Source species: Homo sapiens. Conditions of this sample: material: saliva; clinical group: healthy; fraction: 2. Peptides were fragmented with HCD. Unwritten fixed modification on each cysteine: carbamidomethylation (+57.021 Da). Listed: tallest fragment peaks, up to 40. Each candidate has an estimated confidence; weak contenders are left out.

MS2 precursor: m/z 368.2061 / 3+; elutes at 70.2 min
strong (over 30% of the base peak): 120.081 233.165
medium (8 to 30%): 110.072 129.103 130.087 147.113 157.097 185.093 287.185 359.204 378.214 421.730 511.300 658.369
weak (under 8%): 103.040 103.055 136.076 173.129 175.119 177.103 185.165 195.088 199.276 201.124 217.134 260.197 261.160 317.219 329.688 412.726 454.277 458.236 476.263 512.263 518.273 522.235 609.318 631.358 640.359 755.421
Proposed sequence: FISPFGHGLK (confidence 99%)
PTMs: none
Chemical formula: C54H79N13O12
Monoisotopic mass: 1101.5971 Da
Error: -0.6 ppm
Intensity explained: 78%
Bonds covered: 8 of 9
From protein: Septin-2 (SEPTIN2, Q15019)
Position in protein: 152-161
Protein's organism: Homo sapiens
Order not fixed by the main ion series: F1-I2
Annotated peaks: 110.072 -> imm. H, 120.081 -> imm. F, 129.103 -> y1-H2O+, 130.087 -> y1-NH3+, 147.113 -> y1+, 157.097 -> internal SP-CO, 173.129 -> internal IS-CO, 185.093 -> internal SP, 195.088 -> internal GH, 201.124 -> internal IS, 233.165 -> a2+, 260.197 -> y2+, 261.160 -> b2+, 317.219 -> y3+, 329.688 -> y6++, 378.214 -> y7++, 412.726 -> y8-H2O++, 421.730 -> y8++, 454.277 -> y4+, 511.300 -> y5+, 609.318 -> internal PFGHGL, 658.369 -> y6+, 755.421 -> y7+